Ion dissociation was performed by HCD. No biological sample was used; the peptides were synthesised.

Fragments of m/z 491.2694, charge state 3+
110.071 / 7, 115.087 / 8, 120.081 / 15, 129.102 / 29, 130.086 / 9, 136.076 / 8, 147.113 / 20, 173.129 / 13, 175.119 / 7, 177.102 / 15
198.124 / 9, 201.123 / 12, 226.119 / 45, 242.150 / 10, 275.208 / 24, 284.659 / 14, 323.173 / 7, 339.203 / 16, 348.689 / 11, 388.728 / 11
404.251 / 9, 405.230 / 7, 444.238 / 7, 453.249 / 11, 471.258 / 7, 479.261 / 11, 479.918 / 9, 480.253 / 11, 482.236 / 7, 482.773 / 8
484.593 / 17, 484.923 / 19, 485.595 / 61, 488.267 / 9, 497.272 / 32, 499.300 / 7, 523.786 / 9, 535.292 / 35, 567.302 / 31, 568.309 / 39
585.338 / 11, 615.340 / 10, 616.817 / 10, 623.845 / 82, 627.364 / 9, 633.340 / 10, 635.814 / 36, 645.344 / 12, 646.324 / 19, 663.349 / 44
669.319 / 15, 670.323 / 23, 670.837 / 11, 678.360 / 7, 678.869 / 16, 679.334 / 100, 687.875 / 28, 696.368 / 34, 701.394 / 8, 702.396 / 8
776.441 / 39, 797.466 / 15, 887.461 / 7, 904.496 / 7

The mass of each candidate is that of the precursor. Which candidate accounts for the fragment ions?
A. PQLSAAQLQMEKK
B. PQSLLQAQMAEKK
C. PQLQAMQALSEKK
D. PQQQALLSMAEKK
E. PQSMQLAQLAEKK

The answer is A.

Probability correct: 99%
Fragment assignments:
ion	m/z
y(1)	147.11
y(2)	275.21
y(3)	404.25
y(4)	535.29
y(5)	663.35
y(6)	776.44
y(7)	904.50
y(8)++	488.27
y(9)++	523.79
y(10)++	567.30
y(11)++	623.85
y(12)++	687.88
b(2)	226.12
b(3)	339.20
b(5)	497.27
b(6)	568.31
b(7)	696.37
y(1)-H2O	129.10
y(1)-NH3	130.09
y(5)-H2O	645.34
y(5)-NH3	646.32
y(5)-H2O++	323.17
y(7)-NH3	887.46
y(7)-NH3++	444.24
y(12)-H2O++	678.87
b(5)-H2O	479.26
b(7)-H2O	678.36
a(2)	198.12
prec-NH3+++	485.60
int LS-CO	173.13
int LS	201.12
int QL	242.15